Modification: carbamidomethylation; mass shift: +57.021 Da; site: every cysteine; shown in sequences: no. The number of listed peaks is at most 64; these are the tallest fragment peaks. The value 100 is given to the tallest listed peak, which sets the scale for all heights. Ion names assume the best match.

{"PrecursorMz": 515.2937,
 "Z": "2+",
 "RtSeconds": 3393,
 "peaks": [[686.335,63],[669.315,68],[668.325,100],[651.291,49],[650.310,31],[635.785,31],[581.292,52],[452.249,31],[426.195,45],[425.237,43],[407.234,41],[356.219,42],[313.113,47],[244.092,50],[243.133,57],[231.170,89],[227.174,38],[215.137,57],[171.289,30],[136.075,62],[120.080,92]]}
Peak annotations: 231.170 y2 | 243.133 b2 | 356.219 b3 | 686.335 b6 | 452.249 b4-H2O | 581.292 b5-H2O | 668.325 b6-H2O | 669.315 b6-NH3 | 215.137 a2 | 227.174 internal LL | 244.092 internal NE
Peptide call: ELLNESLIV
Match confidence: 0.99
Mods: none
Calculated mass: 1028.5754 Da
Precursor error: -2.5 ppm
Intensity explained: 58%
Protein match: Retinol dehydrogenase 12-like (dhs-1, P91013)
Position in protein: 315-323
Precursor neutral mass: 1028.573 Da
Order not shown by the fragments: E1-L2, N4-S6, I8-V9

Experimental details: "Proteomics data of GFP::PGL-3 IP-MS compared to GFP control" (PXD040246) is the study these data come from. Sample source (organism): Caenorhabditis elegans. Conditions of this sample: material: embryos; treatment: heat stress (26 °C); extract: GFP-Trap immunoprecipitation. Enzyme used for proteolysis: trypsin. Instrument: Orbitrap Exploris 480; fragmentation: HCD.